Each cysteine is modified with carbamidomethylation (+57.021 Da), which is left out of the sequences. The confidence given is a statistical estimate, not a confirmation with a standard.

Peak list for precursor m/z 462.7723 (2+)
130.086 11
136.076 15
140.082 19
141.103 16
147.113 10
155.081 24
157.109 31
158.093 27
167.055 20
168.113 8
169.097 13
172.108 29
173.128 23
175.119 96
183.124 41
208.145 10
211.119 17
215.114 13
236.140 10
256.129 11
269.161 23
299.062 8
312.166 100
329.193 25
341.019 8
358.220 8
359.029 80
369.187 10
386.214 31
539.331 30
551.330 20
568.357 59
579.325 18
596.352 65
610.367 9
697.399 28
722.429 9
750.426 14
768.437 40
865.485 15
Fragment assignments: y(1) +R at 175.119; y(3) +PG at 329.193; y(5) +PL at 539.331; y(6) +A at 610.367; y(7) +S at 697.399; y(8) +A at 768.437; b(4) at 386.214; b(6) +PL at 596.352; b(8) +PG at 750.426; y(1)-H2O at 157.109; y(1)-NH3 at 158.093; y(2)-NH3 at 215.114; y(3)-NH3 at 312.166; b(2)-NH3 at 211.119; b(4)-NH3 at 369.187; b(6)-NH3 at 579.325; a(4) at 358.220; a(6) at 568.357; a(8) at 722.429; AP-CO internal at 141.103; PG internal at 155.081; AP internal at 169.097; SAP internal at 256.129
Call: RASAPLPGR
Certainty: almost certain
Runners-up: nothing close
Calculated monoisotopic mass: 923.5301 Da | Error: -0.1 ppm | Cleavages seen: 6 of 8 | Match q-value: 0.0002 | Protein's organism: Equus caballus | Measured neutral mass: 923.530 Da | Order not fixed by the main ion series: P5-L6, P7-G8

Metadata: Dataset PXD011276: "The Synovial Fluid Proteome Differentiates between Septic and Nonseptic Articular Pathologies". This sample is of Equus caballus origin. Sample details: material: synovial fluid; health: healthy; collection: post mortem, abattoir; extract: ProteoMiner low-abundance protein enrichment, on-bead tryptic digest. Proteolysis: trypsin. Mass spectrometer used: Q Exactive.